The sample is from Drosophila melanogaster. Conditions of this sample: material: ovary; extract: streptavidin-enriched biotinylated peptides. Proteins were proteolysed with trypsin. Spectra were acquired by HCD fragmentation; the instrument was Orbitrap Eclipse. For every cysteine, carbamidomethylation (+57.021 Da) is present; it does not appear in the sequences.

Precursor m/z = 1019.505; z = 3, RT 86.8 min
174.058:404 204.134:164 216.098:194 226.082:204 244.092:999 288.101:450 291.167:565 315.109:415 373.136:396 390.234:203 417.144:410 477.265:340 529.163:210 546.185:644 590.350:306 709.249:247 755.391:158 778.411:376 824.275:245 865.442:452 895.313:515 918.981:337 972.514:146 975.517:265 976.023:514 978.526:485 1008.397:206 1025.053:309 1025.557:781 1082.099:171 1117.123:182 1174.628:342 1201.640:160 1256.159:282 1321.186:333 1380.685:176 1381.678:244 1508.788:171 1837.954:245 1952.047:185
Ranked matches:
1. [Acetyl]-MNEEYDAIVLGTGLKECILSGMLSVSGK 0.99
Chemical formula: C131H218N32O45S3
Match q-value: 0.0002
Protein: Rab GDP dissociation inhibitor (Gdi, Q9VLB7)
Organism: Drosophila melanogaster
Neutral mass: 3055.493 Da
Assigned peaks:
y2 +GK: 204.134
y3 +S: 291.167
y4 +V: 390.234
y5 +S: 477.265
y6 +L: 590.350
y8 +GM: 778.411
y9 +S: 865.442
y10 +L: 978.526
y13 +ECI: 1380.685
y14 +K: 1508.788
y18++: 918.981
y19++ +L: 975.517
y20++ +V: 1025.053
y22++ +AI: 1117.123
y23++ +D: 1174.628
y24++ +Y: 1256.159
b1 +[Acetyl]-M: 174.058
b2 +N: 288.101
b3 +E: 417.144
b4 +E: 546.185
b5 +Y: 709.249
b6 +D: 824.275
b7 +A: 895.313
b8 +I: 1008.397
b4-NH3: 529.163
GTG internal: 216.098
NE-H2O internal: 226.082
NE internal: 244.092
NEE internal: 373.136
y19++ 13C: 976.023
y13 13C: 1381.678